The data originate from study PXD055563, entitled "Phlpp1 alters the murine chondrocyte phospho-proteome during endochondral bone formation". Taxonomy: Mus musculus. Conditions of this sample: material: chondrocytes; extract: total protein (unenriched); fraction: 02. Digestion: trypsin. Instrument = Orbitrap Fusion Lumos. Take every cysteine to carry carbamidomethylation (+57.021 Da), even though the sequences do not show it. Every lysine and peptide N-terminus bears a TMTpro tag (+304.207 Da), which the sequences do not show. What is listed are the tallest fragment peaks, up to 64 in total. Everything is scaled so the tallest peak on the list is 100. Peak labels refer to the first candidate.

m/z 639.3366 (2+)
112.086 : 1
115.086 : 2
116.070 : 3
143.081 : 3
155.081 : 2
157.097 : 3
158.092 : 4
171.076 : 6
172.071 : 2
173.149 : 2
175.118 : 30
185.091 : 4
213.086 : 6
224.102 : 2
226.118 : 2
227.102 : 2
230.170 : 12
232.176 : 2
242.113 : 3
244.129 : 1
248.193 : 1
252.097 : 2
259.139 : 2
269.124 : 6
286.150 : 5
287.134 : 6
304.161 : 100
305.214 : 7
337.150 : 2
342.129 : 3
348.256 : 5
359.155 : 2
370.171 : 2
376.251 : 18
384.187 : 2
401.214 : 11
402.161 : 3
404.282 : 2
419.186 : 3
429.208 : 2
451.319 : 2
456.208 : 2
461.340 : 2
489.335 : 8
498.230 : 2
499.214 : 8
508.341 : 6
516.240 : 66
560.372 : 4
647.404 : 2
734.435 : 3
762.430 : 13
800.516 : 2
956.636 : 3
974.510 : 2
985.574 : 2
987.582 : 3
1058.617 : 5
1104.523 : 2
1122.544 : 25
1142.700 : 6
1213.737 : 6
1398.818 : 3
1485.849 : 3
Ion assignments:
mz,ion
304.161,y2
516.240,y4
175.118,y1
376.251,b1
762.430,b5
489.335,b2
499.214,y4-NH3
305.214,cleaved tag
287.134,y2-NH3
213.086,internal DP
348.256,a1
286.150,y2-H2O
158.092,y1-NH3
560.372,b3
185.091,internal DP-CO
342.129,internal PDE
402.161,y3-NH3
419.186,y3
734.435,a5
461.340,a2
974.510,b7
498.230,y4-H2O
647.404,b4
112.086,immonium R-NH3
Candidate peptides: {"AIASDPDER": "99%"}
Formula: C47[13C]7H89N13[15N]2O20; Theoretical neutral mass: 1276.6584 Da; Mass error: +0.2 ppm; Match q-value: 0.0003; Measured neutral mass: 1276.659 Da; Stretches of unproven order: none